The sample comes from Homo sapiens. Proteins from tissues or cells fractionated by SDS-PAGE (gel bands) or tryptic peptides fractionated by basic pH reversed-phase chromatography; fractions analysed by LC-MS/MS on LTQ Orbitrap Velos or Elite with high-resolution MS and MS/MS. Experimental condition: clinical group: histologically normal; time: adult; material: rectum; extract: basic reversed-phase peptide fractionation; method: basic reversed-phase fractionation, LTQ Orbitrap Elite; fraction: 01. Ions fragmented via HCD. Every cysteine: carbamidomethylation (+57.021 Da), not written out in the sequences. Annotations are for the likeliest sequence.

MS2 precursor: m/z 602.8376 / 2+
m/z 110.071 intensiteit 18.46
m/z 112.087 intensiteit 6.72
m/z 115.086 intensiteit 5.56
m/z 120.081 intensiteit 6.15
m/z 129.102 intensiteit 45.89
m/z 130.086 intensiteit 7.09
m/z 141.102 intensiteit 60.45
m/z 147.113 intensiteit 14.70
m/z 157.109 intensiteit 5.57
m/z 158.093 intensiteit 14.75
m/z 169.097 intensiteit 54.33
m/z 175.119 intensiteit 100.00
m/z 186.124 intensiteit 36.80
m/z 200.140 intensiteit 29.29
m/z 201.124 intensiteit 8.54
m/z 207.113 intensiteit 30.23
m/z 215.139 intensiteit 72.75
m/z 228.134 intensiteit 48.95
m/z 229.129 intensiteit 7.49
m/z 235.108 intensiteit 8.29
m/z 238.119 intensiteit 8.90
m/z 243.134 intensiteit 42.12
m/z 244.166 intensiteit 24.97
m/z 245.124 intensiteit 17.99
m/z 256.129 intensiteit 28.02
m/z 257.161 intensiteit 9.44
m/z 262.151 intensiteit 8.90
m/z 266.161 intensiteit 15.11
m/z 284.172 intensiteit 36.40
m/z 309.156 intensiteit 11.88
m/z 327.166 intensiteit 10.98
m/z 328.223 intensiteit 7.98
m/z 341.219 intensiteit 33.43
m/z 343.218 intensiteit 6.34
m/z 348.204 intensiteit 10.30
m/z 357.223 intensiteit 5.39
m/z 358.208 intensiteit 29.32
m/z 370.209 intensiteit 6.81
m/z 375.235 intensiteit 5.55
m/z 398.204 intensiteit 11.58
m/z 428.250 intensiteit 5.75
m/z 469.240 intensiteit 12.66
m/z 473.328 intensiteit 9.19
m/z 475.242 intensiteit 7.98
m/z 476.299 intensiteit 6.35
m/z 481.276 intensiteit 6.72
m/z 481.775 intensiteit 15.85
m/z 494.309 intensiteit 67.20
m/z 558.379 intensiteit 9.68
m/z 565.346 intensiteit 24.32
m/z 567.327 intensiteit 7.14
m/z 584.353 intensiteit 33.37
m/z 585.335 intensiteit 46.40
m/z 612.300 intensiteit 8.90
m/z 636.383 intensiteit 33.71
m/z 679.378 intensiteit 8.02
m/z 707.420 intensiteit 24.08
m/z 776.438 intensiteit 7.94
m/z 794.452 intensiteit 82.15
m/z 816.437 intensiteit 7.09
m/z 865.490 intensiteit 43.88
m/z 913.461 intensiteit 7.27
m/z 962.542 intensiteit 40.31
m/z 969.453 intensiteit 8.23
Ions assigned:
imm(H): 110.071
y1-H2O: 129.102
y1-NH3: 130.086
y1: 147.113
a2: 215.139
PAS-H2O internal: 238.119
b2: 243.134
PAS internal: 256.129
y2-H2O: 266.161
y2: 284.172
PASA internal: 327.166
PLH internal: 348.204
PASAA internal: 398.204
PASAAA internal: 469.240
y4-H2O: 476.299
y10++: 481.775
y4: 494.309
y5: 565.346
y6: 636.383
y7: 707.420
y8-H2O: 776.438
y8: 794.452
y9: 865.490
y10: 962.542
Matches: {"LEPASAAAPLHK": "99%"}
Mass error: -0.4 ppm
Source protein: Tensin-1 (TNS1, Q9HBL0)
Position in protein: 844-855
Protein's organism: Homo sapiens
Residues the ladder does not order: L1-E2, P9-L10